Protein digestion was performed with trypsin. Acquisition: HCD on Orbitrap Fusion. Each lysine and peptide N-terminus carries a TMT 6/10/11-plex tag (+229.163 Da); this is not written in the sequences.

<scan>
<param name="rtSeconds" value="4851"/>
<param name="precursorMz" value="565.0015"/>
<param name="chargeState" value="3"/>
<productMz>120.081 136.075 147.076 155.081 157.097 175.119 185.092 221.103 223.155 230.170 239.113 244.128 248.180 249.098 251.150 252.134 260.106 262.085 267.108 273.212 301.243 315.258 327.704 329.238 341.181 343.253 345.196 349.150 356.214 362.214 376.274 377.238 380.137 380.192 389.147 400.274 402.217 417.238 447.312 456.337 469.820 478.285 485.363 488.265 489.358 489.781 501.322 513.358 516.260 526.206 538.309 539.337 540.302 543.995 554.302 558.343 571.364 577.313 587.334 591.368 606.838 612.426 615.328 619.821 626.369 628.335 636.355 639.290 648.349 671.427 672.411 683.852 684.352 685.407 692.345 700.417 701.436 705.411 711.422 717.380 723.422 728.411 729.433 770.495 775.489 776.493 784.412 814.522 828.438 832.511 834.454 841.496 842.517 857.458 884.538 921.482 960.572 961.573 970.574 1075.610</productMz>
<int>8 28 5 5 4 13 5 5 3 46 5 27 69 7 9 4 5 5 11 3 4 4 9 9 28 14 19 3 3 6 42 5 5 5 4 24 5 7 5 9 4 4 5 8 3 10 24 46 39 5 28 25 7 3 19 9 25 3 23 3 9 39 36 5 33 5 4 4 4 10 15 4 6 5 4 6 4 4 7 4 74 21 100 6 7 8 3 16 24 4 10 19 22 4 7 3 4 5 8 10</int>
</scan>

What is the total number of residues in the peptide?
Residues: 11.

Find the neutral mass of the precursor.
The neutral mass is 1691.983 Da, from (m/z − 1.00728) × 3.

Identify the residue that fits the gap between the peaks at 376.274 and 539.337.
The residue mass of tyrosine (Y) is 163.063, which matches the gap of 163.063.

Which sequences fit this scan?
LLDTGIQPSYK
ID confidence: 0.99

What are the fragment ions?
y1: 376.27
y2: 539.34
y3: 626.37
y4: 723.42
y4++: 362.21
b1: 343.25
b2: 456.34
b3: 571.36
b4: 672.41
b5: 729.43
b6: 842.52
b7: 970.57
y4-H2O: 705.41
y5-NH3: 834.45
y5-H2O++: 417.24
b5-H2O: 711.42
a1: 315.26
a5: 701.44
a6: 814.52
imm(Y): 136.08
tag ion: 230.17

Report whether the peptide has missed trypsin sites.
Missed cleavages: none.

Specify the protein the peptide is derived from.
Uncharacterized protein, isoform B (CG32543, M9PHI8), residues 616 to 626.